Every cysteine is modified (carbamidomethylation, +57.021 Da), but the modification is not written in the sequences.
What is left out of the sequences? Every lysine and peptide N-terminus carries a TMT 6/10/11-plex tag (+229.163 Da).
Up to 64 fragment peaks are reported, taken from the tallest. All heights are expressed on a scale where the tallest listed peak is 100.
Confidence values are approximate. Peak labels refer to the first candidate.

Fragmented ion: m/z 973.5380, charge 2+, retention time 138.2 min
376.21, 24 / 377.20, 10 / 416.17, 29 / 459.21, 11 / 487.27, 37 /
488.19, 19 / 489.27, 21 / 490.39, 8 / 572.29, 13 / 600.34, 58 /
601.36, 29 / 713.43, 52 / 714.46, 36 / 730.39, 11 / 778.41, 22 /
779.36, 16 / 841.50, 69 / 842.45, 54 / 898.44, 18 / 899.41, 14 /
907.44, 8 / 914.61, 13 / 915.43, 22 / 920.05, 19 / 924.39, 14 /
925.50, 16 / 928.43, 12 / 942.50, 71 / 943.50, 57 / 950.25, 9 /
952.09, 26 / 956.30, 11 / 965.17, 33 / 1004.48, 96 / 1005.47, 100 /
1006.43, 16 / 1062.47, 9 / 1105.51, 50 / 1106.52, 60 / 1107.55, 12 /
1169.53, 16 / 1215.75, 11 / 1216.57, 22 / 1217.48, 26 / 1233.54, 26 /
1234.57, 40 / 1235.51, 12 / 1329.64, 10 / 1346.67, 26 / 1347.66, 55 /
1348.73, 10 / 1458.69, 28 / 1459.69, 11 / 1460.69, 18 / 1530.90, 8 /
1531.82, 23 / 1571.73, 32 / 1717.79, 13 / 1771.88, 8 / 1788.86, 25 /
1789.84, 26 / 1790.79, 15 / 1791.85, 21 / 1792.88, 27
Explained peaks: 376.21 [y1]; 416.17 [b2]; 459.21 [a3]; 487.27 [b3]; 489.27 [y2]; 490.39 [y2 13C]; 572.29 [a4]; 600.34 [b4]; 713.43 [b5]; 730.39 [y10^2]; 778.41 [y4]; 841.50 [b6]; 907.44 [y5]; 925.50 [b7-NH3]; 942.50 [b7]; 1004.48 [y6]; 1105.51 [y7]; 1216.57 [y8-NH3]; 1233.54 [y8]; 1329.64 [y9-NH3]; 1346.67 [y9]; 1530.90 [y11]
Leading candidate: GEALLQTPECEIK - 99%
Modified residues: only the fixed ones
Chemical formula: C79[13C]8H146N18[15N]2O27S
Cleavages seen: 10 of 12
Organism: Mus musculus
Residues whose order the peaks leave open: G1-E2, C10-E11

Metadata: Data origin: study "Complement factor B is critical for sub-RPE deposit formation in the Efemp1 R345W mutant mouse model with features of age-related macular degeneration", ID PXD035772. Species: Mus musculus. Proteins were digested with trypsin. Instrument: Orbitrap Fusion Lumos (fragmentation by CID). The fragment scans are low resolution (about ±0.5 m/z).